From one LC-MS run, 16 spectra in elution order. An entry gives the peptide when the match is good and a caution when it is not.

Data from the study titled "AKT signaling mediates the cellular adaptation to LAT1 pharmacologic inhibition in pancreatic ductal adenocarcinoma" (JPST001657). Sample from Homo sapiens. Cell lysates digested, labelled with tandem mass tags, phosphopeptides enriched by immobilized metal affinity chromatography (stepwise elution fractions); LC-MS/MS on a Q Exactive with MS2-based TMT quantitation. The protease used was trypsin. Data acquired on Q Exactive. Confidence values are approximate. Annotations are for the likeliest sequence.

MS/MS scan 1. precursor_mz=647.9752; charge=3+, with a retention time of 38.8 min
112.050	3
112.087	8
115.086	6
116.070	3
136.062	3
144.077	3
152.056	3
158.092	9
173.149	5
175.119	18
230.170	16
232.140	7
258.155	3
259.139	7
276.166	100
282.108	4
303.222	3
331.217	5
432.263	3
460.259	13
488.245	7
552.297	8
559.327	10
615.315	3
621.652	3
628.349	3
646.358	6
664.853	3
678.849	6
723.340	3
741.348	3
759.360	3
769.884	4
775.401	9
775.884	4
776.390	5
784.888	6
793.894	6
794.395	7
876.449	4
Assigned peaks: imm. R-17 (112.087), y1-17 (158.092), y1 (175.119), tag ion (230.170), y2-18 (258.155), y2-17 (259.139), y2 (276.166), a1 (303.222), b1 (331.217), a2 (432.263), b2 (460.259), y4 (488.245), b8^2+ (552.297), b3 (559.327), prec-98^3+ (615.315), b4-18 (628.349), b4 (646.358), b11-98^2+ (678.849), y7-98 (741.348), b5 (775.401), b13-98^2+ (784.888), b6 (876.449)
Call: (tmt)-TEVSETARPSS(ph)PDTR
Confidence: good
Not ruled out: (tmt)-TEVSETARPS(ph)SPDTR [speculative]
Mass error: -0.3 ppm; From protein: Zinc finger BED domain-containing protein 4 (ZBED4, O75132); Observed mass: 1940.904 Da; Order taken from the database: A7-R8, P9-S11, P12-D13

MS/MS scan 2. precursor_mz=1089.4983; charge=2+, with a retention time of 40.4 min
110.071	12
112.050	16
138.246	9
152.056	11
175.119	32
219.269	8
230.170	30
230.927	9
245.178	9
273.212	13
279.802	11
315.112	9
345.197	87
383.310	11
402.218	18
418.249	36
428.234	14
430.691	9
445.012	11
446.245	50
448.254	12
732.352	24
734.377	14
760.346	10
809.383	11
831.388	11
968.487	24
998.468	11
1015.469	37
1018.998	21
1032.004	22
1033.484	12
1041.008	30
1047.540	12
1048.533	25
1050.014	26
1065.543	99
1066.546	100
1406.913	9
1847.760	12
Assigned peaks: imm. H (110.071), y1 (175.119), tag ion (230.170), internal PGC(cam) (315.112), b1 (345.197), a2 (418.249), b2-18 (428.234), b2 (446.245), y4 (448.254), a5 (732.352), y7 (734.377), b5 (760.346), b6 (831.388), y9 (968.487), b8-98 (1015.469), y10-18 (1047.540), y10 (1065.543), y10 iso1 (1066.546)
Call: (tmt)-DTPGC(cam)ATT(ph)PPHSQASSVR
Confidence: good
Not ruled out: (tmt)-DTPGC(cam)AT(ph)TPPHSQASSVR [speculative]
Mass error: +2.1 ppm; From protein: TATA box-binding protein-associated factor RNA polymerase I subunit C (TAF1C, Q15572); Observed mass: 2176.982 Da; Order taken from the database: P3-C5, T7-T8, P10-H11, S12-A14, S15-V17

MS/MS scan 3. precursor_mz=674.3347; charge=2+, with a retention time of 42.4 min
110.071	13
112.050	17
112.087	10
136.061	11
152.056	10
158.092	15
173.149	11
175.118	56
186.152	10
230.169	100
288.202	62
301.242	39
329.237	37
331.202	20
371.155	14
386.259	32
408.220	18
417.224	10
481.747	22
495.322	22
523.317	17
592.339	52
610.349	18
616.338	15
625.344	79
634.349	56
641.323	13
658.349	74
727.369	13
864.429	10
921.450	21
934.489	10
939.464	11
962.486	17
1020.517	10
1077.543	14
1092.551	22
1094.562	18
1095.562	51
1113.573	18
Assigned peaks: imm. H (110.071), imm. R-17 (112.087), y1-17 (158.092), y1 (175.118), tag ion (230.169), y2 (288.202), a1 (301.242), b1 (329.237), internal PGSE (371.155), b2 (386.259), b7-98^2+ (417.224), b8-98^2+ (481.747), a3 (495.322), b3 (523.317), b4-98 (592.339), prec-98^2+ (625.344), y6-17 (641.323), y6 (658.349), y7-98 (727.369), y8-98 (864.429), y9-98 (921.450), b8-98 (962.486)
Call: (tmt)-VGHS(ph)PGSELR
Confidence: firm
Mass error: +0.1 ppm; From protein: Myb-related protein A (MYBL1, P10243); Observed mass: 1346.655 Da; Order taken from the database: P5-E8

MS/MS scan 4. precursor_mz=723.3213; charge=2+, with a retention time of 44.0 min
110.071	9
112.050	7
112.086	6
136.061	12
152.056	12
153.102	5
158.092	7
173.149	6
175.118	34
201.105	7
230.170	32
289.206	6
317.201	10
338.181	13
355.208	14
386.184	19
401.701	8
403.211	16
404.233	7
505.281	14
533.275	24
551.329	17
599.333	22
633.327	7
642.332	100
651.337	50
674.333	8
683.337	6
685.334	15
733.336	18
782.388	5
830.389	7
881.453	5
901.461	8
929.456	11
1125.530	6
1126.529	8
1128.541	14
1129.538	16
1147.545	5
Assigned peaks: imm. R-17 (112.086), y1-17 (158.092), y1 (175.118), tag ion (230.170), a1 (289.206), b1 (317.201), y3-17 (386.184), y3 (403.211), b2 (404.233), a3 (505.281), b3 (533.275), y5 (599.333), prec-98^2+ (674.333)
Call: (tmt)-SSEM(ox)S(ph)PVPMR
Confidence: good
Not ruled out: (tmt)-SSEMS(ph)PVPM(ox)R [speculative]
Mass error: -1.0 ppm; From protein: Rap guanine nucleotide exchange factor 6 (RAPGEF6, Q8TEU7); Observed mass: 1444.628 Da; Order taken from the database: M4-S5, P6-V7, P8-M9

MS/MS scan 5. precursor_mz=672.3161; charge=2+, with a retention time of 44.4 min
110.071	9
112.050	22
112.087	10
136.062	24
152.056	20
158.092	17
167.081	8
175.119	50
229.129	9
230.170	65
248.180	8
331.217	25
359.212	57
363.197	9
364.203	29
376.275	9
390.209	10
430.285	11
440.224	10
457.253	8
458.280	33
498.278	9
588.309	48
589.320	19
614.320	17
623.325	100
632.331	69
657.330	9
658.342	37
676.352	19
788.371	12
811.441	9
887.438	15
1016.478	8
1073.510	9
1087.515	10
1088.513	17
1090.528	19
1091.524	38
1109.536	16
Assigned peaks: imm. R-17 (112.087), y1-17 (158.092), y1 (175.119), y2-17 (229.129), tag ion (230.170), a1 (331.217), b1 (359.212), y4 (390.209), a2 (430.285), b2 (458.280), y6 (588.309), b3 (589.320), prec-98^2+ (623.325), y7-98 (657.330), b4-98 (658.342), y8-98 (788.371), y9-98 (887.438)
Call: (tmt)-EVMS(ph)PTGSAR
Confidence: good
Mass error: +1.6 ppm; From protein: RNA-binding protein Musashi homolog 1 (MSI1, O43347); Observed mass: 1342.618 Da; Order taken from the database: P5-T6, G7-A9

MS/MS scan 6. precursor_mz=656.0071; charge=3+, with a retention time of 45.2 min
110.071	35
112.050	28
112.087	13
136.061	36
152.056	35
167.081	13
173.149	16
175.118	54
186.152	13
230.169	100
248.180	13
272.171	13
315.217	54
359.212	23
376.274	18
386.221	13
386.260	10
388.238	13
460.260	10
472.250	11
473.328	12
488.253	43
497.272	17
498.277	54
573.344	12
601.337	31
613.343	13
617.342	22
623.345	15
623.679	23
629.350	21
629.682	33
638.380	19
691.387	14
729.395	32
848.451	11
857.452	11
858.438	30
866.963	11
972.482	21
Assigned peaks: imm. R-17 (112.087), y1 (175.118), tag ion (230.169), y3^2+ (315.217), b1 (359.212), a2 (460.260), b2 (488.253), a3 (573.344), b3 (601.337), prec-98^3+ (623.345), prec-98^3+ iso1 (623.679), b4 (729.395), b5 (858.438), b6 (972.482)
Call: (tmt)-EELQENPST(ph)PK(tmt)R
Confidence: fair
Not ruled out: (tmt)-EELQENPS(ph)TPK(tmt)R [speculative]
From protein: Serine/threonine-protein kinase TAO2 (TAOK2, Q9UL54); Observed mass: 1964.999 Da

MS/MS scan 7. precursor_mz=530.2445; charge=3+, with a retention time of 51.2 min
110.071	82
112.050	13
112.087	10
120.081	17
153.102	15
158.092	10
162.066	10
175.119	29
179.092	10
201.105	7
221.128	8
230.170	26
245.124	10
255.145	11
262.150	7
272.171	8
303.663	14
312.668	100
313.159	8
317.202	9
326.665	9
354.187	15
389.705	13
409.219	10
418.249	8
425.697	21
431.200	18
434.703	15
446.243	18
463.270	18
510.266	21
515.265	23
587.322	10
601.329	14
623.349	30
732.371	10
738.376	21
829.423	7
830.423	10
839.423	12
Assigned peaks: imm. H (110.071), imm. R-17 (112.087), imm. F (120.081), y1-17 (158.092), y1 (175.119), tag ion (230.170), y2-17 (245.124), y2 (262.150), y5-17^2+ (303.663), b1 (317.202), b4-98^2+ (326.665), y3 (409.219), a2 (418.249), b6-98^2+ (434.703), b2 (446.243), y4 (510.266), b3-98 (515.265), y5 (623.349), y6 (738.376), y7 (839.423)
Call: (tmt)-SES(ph)HTDLTFSR
Confidence: firm
Mass error: -1.0 ppm; From protein: NF-kappa-B-repressing factor (NKRF, O15226); Observed mass: 1587.712 Da; Order taken from the database: S3-H4

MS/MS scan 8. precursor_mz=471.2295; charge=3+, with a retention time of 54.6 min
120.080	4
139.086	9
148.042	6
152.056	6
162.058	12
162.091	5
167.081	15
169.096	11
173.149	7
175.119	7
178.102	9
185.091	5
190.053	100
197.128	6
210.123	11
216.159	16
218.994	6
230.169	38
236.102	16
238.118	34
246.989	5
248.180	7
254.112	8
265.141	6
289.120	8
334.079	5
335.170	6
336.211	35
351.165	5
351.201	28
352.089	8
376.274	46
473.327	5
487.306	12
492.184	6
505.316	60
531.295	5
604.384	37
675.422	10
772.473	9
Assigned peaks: a1 (162.058), internal PS-18 (167.081), internal PA (169.096), internal PS (185.091), b1 (190.053), internal VP (197.128), tag ion (230.169), b2 (289.120), internal PSS(ph)-18 (334.079), internal PSS(ph) (352.089), y1 (376.274), y2-18 (487.306), y2 (505.316), y3 (604.384), y4 (675.422), y5 (772.473)
Call: (ac)-M(ox)VPSS(ph)PAVEK(tmt)
Confidence: fair
Not ruled out: (ac)-M(ox)VPS(ph)SPAVEK(tmt) [speculative]
From protein: Reduced folate transporter (SLC19A1, P41440); Observed mass: 1410.667 Da

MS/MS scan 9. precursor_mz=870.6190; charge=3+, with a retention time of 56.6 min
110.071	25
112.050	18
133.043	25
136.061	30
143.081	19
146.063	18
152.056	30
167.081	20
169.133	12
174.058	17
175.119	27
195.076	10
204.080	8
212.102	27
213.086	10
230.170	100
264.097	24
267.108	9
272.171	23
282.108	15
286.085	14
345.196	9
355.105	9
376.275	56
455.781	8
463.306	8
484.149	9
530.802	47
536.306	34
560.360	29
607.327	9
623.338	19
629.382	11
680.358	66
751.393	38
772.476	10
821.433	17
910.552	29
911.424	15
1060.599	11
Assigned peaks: imm. C(cam) (133.043), a1 (146.063), b1 (174.058), tag ion (230.170), y1 (376.275), y2 (536.306), y3 (623.338), y4 (680.358), y5 (751.393), y6 (911.424)
Call: (ac)-MDPNC(cam)S(ph)C(cam)EAGGS(ph)C(cam)AC(cam)AGSC(cam)K(tmt)
Confidence: good
Mass error: -2.8 ppm; From protein: Metallothionein-1H (MT1H, P80294); Observed mass: 2608.835 Da; Order taken from the database: D2-A14

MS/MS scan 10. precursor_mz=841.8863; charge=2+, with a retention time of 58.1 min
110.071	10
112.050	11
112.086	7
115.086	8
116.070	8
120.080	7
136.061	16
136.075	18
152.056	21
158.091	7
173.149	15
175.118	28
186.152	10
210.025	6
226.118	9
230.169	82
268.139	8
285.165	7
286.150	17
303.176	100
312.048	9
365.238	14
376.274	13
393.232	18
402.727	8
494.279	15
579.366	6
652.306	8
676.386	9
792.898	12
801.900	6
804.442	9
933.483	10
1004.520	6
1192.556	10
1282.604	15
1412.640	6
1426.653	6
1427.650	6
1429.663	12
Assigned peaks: imm. R-17 (112.086), imm. Y (136.075), y1-17 (158.091), y1 (175.118), tag ion (230.169), y2-18 (285.165), y2-17 (286.150), y2 (303.176), a1 (365.238), b1 (393.232), b2 (494.279), a3 (579.366), y5 (652.306), b4-98 (676.386), prec-98^2+ (792.898), b5-98 (804.442), b6-98 (933.483), b7-98 (1004.520), y10-98 (1192.556), b9-98 (1282.604)
Call: (tmt)-YTIS(ph)QEAYDQR
Confidence: firm
Mass error: +1.7 ppm; From protein: Tubulin-folding cofactor B (TBCB, Q99426); Observed mass: 1681.758 Da; Order taken from the database: I3-E6, A7-D9

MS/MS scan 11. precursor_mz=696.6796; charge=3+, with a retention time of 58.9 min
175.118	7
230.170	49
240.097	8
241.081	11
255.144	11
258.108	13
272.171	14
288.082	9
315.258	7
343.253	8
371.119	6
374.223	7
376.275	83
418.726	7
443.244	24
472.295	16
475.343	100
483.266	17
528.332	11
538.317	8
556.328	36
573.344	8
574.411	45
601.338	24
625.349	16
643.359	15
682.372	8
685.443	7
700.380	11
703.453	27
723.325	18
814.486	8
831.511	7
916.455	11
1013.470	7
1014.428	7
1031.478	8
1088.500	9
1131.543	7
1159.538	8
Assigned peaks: tag ion (230.170), internal QE-18 (240.097), internal QE (258.108), internal DDG (288.082), b2 (374.223), y1 (376.275), b3-98 (443.244), y2 (475.343), b4-98 (556.328), y3 (574.411), b5-98 (643.359), y4-18 (685.443), b6-98 (700.380), y4 (703.453), b5-18 (723.325), y5-17 (814.486), y5 (831.511), b8-98 (916.455), b8 (1014.428), b9-98 (1031.478), b10-98 (1088.500), b11-98 (1159.538)
Call: (tmt)-GSS(ph)LSGTDDGAQEVVK(tmt)
Confidence: good
Mass error: -0.9 ppm; From protein: Brefeldin A-inhibited guanine nucleotide-exchange protein 2 (ARFGEF2, Q9Y6D5); Observed mass: 2087.017 Da; Order taken from the database: G1-S2, S3-D8, D9-A11

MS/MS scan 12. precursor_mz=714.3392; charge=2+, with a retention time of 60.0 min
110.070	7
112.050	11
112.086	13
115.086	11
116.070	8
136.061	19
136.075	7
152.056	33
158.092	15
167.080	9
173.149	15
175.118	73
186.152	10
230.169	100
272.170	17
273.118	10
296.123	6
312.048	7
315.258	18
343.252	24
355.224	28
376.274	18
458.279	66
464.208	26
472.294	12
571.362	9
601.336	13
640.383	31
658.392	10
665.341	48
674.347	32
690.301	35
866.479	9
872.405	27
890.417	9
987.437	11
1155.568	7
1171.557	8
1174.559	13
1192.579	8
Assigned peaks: imm. R-17 (112.086), y1-17 (158.092), y1 (175.118), tag ion (230.169), y2-17 (273.118), a1 (315.258), b1 (343.252), b2 (458.279), y4 (464.208), b3 (571.362), b4-98 (640.383), prec-98^2+ (665.341), y6 (690.301), b6-98 (866.479), y8-98 (872.405), y9-98 (987.437), b9-98 (1155.568)
Call: (tmt)-IDLS(ph)PESSDR
Confidence: good
Mass error: +6.6 ppm; From protein: Zinc finger and BTB domain-containing protein 5 (ZBTB5, O15062); Observed mass: 1426.664 Da; Order taken from the database: P5-E6, S7-D9

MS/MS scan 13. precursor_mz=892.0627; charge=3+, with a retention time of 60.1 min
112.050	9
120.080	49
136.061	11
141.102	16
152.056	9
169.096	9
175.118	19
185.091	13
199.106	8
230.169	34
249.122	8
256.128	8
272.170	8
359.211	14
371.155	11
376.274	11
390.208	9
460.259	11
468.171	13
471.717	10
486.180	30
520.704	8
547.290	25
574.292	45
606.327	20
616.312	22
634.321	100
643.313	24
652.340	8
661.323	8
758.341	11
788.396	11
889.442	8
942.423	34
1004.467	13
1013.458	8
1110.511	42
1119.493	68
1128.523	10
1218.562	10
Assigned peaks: imm. F (120.080), internal PA-28 (141.102), internal PA (169.096), y1 (175.118), internal SP (185.091), internal TP (199.106), tag ion (230.169), internal FT (249.122), internal PGT (256.128), b1 (359.211), internal PGTD (371.155), y3 (390.208), b2 (460.259), y9-98^2+ (471.717), internal PGTDD (486.180), y9^2+ (520.704), b3 (547.290), y5 (574.292), a4 (606.327), b4-18 (616.312), b4 (634.321), y6-98 (643.313), y7-98 (758.341), b6 (788.396), b7 (889.442), y9-98 (942.423), b8 (1004.467), y10-98 (1013.458), y11-98 (1110.511), b9 (1119.493), b10 (1218.562)
Call: (tmt)-ETSSPGTDDVFTPAPSDS(ph)PSSQR
Confidence: good
Not ruled out: (tmt)-ETSSPGTDDVFTPAPS(ph)DSPSSQR [speculative]
Mass error: +0.6 ppm; From protein: Sodium/hydrogen exchanger 1 (SLC9A1, P19634); Observed mass: 2673.166 Da; Order taken from the database: P5-G6, F11-A14, P15-S18, P19-S20, S21-Q22

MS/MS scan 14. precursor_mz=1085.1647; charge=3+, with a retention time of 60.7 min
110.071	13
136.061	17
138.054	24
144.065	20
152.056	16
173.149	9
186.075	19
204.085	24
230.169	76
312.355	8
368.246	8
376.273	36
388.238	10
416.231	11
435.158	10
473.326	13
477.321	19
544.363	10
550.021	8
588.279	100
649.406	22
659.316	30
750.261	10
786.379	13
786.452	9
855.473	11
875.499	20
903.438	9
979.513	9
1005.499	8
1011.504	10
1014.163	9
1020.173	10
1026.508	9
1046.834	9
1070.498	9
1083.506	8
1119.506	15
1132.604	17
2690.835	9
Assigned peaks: tag ion (230.169), y1 (376.273), a2 (388.238), b2 (416.231), y2 (477.321), b4 (588.279), y4 (649.406), b5 (659.316), y6 (875.499), b7 (903.438), y18-98^2+ (1083.506), b9 (1119.506)
Call: (tmt)-GEGDAPFSEPGTTSTQRPS(ph)S(ph)PETATK(tmt)
Confidence: speculative
Not ruled out: (tmt)-GEGDAPFSEPGTTS(ph)TQRPSS(ph)PETATK(tmt) [speculative]; (tmt)-GEGDAPFSEPGT(ph)TSTQRPSS(ph)PETATK(tmt) [speculative]; (tmt)-GEGDAPFSEPGTT(ph)STQRPSS(ph)PETATK(tmt) [speculative]
Observed mass: 3252.472 Da

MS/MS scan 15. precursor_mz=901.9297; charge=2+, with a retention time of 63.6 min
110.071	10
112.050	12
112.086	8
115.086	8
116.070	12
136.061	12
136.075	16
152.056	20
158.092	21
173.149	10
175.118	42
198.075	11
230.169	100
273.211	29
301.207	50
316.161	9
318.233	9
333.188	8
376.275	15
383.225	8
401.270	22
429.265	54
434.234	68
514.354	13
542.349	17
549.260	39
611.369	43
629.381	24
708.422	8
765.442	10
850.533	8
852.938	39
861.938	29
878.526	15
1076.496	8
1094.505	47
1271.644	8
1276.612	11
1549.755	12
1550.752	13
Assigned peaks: imm. R-17 (112.086), imm. Y (136.075), y1-17 (158.092), y1 (175.118), tag ion (230.169), a1 (273.211), b1 (301.207), y3-17 (316.161), y3 (333.188), a2 (401.270), b2 (429.265), y4 (434.234), a3 (514.354), b3 (542.349), y5 (549.260), b4-98 (611.369), b5-98 (708.422), b6-98 (765.442), prec-98^2+ (852.938), b7-98 (878.526), y10-18 (1076.496), y10 (1094.505), b10-98 (1271.644), y12-98 (1276.612)
Call: (tmt)-AQLS(ph)PGIYDDTSAR
Confidence: firm
Mass error: -0.1 ppm; From protein: Nuclear receptor corepressor 1 (NCOR1, O75376); Observed mass: 1801.845 Da; Order taken from the database: P5-D9, S12-A13

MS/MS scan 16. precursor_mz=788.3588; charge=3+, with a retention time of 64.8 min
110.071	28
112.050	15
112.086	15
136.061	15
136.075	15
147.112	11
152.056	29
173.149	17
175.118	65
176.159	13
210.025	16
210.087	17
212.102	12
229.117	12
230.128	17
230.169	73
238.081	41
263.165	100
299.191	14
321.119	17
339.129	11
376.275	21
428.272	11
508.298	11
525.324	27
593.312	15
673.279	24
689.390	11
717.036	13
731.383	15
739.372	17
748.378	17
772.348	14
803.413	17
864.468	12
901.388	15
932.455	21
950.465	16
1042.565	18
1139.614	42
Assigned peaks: imm. R-17 (112.086), y1 (175.118), tag ion (230.169), y4^2+ (263.165), y3 (428.272), y4-17 (508.298), y4 (525.324), b3 (673.279), b4 (772.348), b5-98 (803.413), b5 (901.388), b6-98 (932.455)
Call: (tmt)-S(ph)FEVEEVETPNST(ph)PPRR
Confidence: fair
Not ruled out: (tmt)-S(ph)FEVEEVET(ph)PNSTPPRR [speculative]; (tmt)-S(ph)FEVEEVETPNS(ph)TPPRR [speculative]
From protein: Septin-9 (SEPTIN9, Q9UHD8); Observed mass: 2362.055 Da